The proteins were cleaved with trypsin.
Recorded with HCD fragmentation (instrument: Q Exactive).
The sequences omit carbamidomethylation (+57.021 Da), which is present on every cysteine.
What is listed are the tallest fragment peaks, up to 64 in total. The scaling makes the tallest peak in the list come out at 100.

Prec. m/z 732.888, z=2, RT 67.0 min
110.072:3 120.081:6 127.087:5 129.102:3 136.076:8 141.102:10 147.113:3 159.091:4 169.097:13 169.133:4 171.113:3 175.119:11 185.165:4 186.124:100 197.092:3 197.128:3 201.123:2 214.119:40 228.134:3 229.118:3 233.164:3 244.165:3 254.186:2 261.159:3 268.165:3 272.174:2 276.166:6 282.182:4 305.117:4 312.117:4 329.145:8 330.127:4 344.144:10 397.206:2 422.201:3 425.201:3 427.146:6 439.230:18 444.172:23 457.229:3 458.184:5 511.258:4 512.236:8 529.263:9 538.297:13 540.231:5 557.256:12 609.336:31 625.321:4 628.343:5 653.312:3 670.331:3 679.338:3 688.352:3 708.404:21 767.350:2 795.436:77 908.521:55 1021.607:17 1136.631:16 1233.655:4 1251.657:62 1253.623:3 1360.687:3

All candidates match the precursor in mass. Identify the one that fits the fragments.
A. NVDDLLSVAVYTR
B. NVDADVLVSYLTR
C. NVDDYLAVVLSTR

Answer: A

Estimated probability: 99%
Marked peaks: a2 at 186.124, y7 at 795.436, y11 at 1251.657, y8 at 908.521, b2 at 214.119, y5 at 609.336, b4 at 444.172, y6 at 708.404, y3 at 439.230, y9 at 1021.607, y10 at 1136.631, y4 at 538.297, b5 at 557.256, y1 at 175.119, internal DDL at 344.144, a5 at 529.263, imm(Y) at 136.076, b3 at 329.145, y2 at 276.166, b4-NH3 at 427.146, b5-NH3 at 540.231, internal VDD at 330.127, b3-NH3 at 312.117, y11-H2O at 1233.655, internal DDLL at 457.229, y3-NH3 at 422.201, internal VA at 171.113, b6-NH3 at 653.312, internal DL at 229.118, b2-NH3 at 197.092, internal LS at 201.123